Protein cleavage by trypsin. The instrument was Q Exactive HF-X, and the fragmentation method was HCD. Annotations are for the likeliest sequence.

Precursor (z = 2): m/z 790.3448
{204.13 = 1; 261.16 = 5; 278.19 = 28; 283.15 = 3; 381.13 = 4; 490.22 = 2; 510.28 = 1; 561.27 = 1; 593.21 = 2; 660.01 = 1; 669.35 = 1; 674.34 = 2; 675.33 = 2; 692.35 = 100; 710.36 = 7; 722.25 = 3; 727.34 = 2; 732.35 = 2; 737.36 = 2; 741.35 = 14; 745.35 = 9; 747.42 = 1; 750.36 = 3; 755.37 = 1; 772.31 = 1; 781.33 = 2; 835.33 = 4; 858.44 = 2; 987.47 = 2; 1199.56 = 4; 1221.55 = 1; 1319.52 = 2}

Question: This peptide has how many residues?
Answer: Residue count: 16.

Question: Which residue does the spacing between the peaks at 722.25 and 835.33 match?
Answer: Gap of 113.08 observed, consistent with residue mass 113.08 for leucine or isoleucine (L/I).

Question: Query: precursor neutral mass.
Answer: 1578.675 Da; that is (m/z − 1.00728) times 2.

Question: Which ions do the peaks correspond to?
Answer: 741.35 (precursor-H3PO4++), 745.35 (y9), 261.16 (y3), 1199.56 (y13), 381.13 (b3), 835.33 (b7), 283.15 (b3-H3PO4), 722.25 (b6), 490.22 (y6), 737.36 (b7-H3PO4), 727.34 (y9-H2O), 593.21 (b5), 781.33 (precursor-H2O++), 858.44 (y10), 987.47 (y11), 1319.52 (b13), 561.27 (y7), 204.13 (y2), 1221.55 (b13-H3PO4)

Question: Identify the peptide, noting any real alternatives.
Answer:
#1 GRS[Phospho]PDELPSAGGDGGK | 99%

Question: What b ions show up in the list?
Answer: b3, b5, b6, b7 and b13.

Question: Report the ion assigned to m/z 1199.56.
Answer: Ion: y13. m/z: 1199.56. Corresponds to the last 13 residues (PDELPSAGGDGGK), charge 1+.